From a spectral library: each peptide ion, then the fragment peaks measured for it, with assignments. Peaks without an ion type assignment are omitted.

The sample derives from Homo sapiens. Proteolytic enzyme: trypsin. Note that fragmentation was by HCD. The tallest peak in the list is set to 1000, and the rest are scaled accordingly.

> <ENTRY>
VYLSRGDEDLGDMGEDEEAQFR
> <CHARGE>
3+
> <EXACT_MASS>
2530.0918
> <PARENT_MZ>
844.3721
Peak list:
102.055; 119 immonium E | 104.053; 383 immonium M | 120.081; 77 immonium F | 136.075; 368 immonium Y | 175.118; 168 y1 |
187.071; 65 int GE | 201.123; 56 int LS | 235.143; 333 a2 | 245.076; 82 int DE | 259.092; 35 int EE |
263.138; 372 b2 | 286.138; 43 int DLG | 322.186; 205 y2 | 433.136; 42 int DMGE | 450.244; 133 y3 |
518.240; 64 b9++ | 521.281; 353 y4 | 574.780; 62 b10++ | 606.248; 58 y10++ | 650.316; 383 y5 |
660.804; 361 b12++ | 779.365; 251 y6 | 838.365; 193 precursor-H2O+++ | 876.378; 37 y7-H2O | 894.392; 612 y7 |
920.438; 53 b8 | 1023.434; 267 y8 | 1035.475; 336 b9 | 1062.448; 41 y9-H2O | 1080.456; 1000 y9 |
1126.469; 44 y20-NH3++ | 1134.978; 135 y20++ | 1135.481; 206 y20++ 13C | 1148.557; 251 b10 | 1205.579; 62 b11 |
1211.492; 138 y10 | 1320.606; 526 b12 | 1383.536; 82 y12 | 1451.630; 141 b13 | 1508.654; 49 b14
Confidence: 99%

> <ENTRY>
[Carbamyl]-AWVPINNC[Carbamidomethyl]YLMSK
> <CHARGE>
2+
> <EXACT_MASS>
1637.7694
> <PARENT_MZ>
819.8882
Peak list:
115.050; 18 b1 | 129.102; 37 y1-H2O | 136.076; 73 immonium Y | 147.113; 25 y1 | 159.092; 536 immonium W |
183.149; 87 int PI-CO | 211.144; 41 int PI | 228.135; 21 int IN | 234.145; 70 y2 | 301.129; 1000 b2 |
325.187; 20 int PIN | 365.185; 23 y3 | 400.197; 185 b3 | 611.780; 22 y10-NH3++ | 620.295; 301 y10++ |
641.330; 25 y5 | 669.832; 69 y11++ | 762.324; 25 int PINNC[Carbamidomethyl]Y | 1029.450; 104 y8 | 1142.548; 28 y9 |
1222.560; 33 y10-NH3 | 1239.587; 957 y10 | 1338.641; 31 y11
Confidence: 99%